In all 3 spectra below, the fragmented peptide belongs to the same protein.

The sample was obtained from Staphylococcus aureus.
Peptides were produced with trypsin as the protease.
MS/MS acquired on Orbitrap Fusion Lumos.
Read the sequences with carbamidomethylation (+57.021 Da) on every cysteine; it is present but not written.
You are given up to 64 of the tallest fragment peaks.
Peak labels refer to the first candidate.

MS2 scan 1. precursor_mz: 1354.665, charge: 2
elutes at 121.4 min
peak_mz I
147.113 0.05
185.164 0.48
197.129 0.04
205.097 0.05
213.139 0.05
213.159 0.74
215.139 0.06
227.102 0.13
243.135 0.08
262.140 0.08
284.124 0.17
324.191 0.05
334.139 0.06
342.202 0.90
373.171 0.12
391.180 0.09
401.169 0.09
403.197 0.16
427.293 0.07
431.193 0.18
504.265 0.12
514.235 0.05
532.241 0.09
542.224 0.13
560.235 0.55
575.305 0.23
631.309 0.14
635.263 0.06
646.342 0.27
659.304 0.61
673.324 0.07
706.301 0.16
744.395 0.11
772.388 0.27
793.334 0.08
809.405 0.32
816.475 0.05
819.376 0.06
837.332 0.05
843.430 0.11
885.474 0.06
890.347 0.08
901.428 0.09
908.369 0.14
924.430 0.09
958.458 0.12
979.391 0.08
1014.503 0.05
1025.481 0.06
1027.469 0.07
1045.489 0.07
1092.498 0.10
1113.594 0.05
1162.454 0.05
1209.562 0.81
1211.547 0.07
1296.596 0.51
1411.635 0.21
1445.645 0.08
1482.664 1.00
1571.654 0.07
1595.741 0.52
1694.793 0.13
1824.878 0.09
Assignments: 147.113: y(1), 185.164: a(2), 205.097: int. GF, 213.159: b(2), 215.139: int. IE-CO, 227.102: int. PE, 243.135: int. IE, 262.140: y(2), 284.124: int. PEG, 324.191: b(3)-H2O, 334.139: int. EGF, 342.202: b(3), 373.171: y(3)-H2O, 391.180: y(3), 401.169: int. PSTD, 431.193: int. PEGF, 504.265: y(4), 560.235: int. PEGFE, 575.305: y(5), 635.263: int. PSTDYA, 646.342: y(6), 659.304: int. PEGFEV, 809.405: y(7), 885.474: b(8), 924.430: y(8), 1014.503: b(9), 1025.481: y(9), 1113.594: b(10), 1209.562: y(11), 1296.596: y(12), 1411.635: y(13), 1482.664: y(14), 1595.741: y(15), 1694.793: y(16)
Proposed peptide: VIEIPEGFEVIADSPSTDYAAIEDK (very high)

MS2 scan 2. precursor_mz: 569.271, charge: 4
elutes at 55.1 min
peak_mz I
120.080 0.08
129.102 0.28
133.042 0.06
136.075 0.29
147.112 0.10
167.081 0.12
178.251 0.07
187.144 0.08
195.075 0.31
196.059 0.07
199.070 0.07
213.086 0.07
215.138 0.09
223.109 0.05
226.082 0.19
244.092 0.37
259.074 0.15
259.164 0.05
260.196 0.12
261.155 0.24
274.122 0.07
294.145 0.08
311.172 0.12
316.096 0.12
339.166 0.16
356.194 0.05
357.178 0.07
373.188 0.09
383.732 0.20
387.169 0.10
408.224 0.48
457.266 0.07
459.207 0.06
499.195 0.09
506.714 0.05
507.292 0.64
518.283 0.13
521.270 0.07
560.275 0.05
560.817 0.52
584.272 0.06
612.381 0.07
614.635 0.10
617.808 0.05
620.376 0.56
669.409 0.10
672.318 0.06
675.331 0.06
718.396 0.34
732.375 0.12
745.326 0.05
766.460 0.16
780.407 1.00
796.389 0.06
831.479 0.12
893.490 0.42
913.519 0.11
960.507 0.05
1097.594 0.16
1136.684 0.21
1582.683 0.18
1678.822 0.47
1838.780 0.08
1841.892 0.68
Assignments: 129.102: y(1)-H2O, 136.075: immonium Y, 147.112: y(1), 213.086: b(2)-CH4SO, 259.074: b(2)-H2O, 260.196: y(2), 316.096: b(3)-H2O, 459.207: int. SIEE, 518.283: y(4), 560.275: y(14)+++, 614.635: y(15)+++, 675.331: y(11)++, 718.396: y(6), 796.389: y(13)++, 831.479: y(7), 960.507: y(8), 1097.594: y(9), 1678.822: y(14), 1841.892: y(15)
Proposed peptide: EM[Oxidation]GVYSELHDHEISIEEIK (very high)
Probably co-isolated: ENICIVFGGK (2+, m/z 568.79): 244.092: b(2), 261.155: y(3), 357.178: b(3), 408.224: y(4), 507.292: y(5), 620.376: y(6), 780.407: y(7), 893.490: y(8)

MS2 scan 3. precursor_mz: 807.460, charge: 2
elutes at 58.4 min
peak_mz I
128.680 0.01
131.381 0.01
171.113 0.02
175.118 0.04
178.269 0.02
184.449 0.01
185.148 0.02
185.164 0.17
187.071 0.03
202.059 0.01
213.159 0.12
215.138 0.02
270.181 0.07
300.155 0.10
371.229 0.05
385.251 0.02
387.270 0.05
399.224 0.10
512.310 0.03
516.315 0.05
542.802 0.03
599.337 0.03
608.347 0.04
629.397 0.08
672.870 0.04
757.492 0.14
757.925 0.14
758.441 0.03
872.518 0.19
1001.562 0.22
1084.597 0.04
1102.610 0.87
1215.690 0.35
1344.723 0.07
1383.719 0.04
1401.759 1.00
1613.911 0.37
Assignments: 171.113: int. LG, 175.118: y(1), 185.164: a(2), 187.071: int. GE, 213.159: b(2), 215.138: int. IT, 270.181: b(3), 300.155: int. LGE, 371.229: a(4), 387.270: y(3), 399.224: b(4), 512.310: b(5), 516.315: y(4), 542.802: y(9)-H2O++, 608.347: y(10)++, 629.397: y(5), 672.870: y(11)++, 757.492: y(6), 757.925: y(13)++, 872.518: y(7), 1001.562: y(8), 1084.597: y(9)-H2O, 1102.610: y(9), 1215.690: y(10), 1344.723: y(11), 1401.759: y(12), 1613.911: p
Proposed peptide: VLGEITEDKLEIVR (very high)

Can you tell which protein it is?
GMP synthase [glutamine-hydrolyzing] (guaA, P64296).

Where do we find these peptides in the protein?
EMGVYSELHDHEISIEEIK (29-47), VIEIPEGFEVIADSPSTDYAAIEDK (138-162), VLGEITEDKLEIVR (400-413).

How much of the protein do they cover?
Out of 513 residues, 58; that is 11%.